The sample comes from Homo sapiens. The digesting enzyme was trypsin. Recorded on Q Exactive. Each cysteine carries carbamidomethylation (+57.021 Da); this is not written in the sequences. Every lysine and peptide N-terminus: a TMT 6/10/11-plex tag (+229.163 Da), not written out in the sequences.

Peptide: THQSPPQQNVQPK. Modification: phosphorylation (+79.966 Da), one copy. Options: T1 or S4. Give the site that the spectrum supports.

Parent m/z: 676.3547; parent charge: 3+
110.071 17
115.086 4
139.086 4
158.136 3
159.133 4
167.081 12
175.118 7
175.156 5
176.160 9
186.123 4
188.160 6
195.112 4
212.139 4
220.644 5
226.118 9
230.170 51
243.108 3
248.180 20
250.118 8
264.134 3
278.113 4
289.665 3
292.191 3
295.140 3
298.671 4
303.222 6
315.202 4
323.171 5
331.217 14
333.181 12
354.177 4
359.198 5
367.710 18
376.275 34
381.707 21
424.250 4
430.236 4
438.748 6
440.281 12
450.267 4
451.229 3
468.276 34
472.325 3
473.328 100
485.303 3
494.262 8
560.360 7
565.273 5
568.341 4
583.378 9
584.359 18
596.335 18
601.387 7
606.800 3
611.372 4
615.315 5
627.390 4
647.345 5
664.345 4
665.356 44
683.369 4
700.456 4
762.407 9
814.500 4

When tested against b1 at 331.217, b2 at 468.276 and b3 at 596.335, the placement at S4 holds and the placement at T1 does not. The modification is located at S4, i.e. THQS(+79.97)PPQQNVQPK.

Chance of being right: 99%
Peak identities: 110.071: immonium H, 195.112: internal PP, 226.118: internal PQ, 230.170: tag ion, 243.108: internal QN, 289.665: b3-H2O++, 298.671: b3++, 303.222: a1, 323.171: internal PPQ, 331.217: b1, 333.181: b4-H3PO4++, 354.177: internal PQQ, 376.275: y1, 381.707: b5-H3PO4++, 430.236: b6-H3PO4++, 440.281: a2, 450.267: b2-H2O, 451.229: internal PPQQ, 468.276: b2, 473.328: y2, 494.262: b7-H3PO4++, 565.273: internal PPQQN, 568.341: a3, 583.378: y3-H2O, 584.359: y3-NH3, 596.335: b3, 601.387: y3, 615.315: b9-H3PO4++, 664.345: internal PPQQNV, 665.356: b4-H3PO4, 700.456: y4, 762.407: b5-H3PO4, 814.500: y5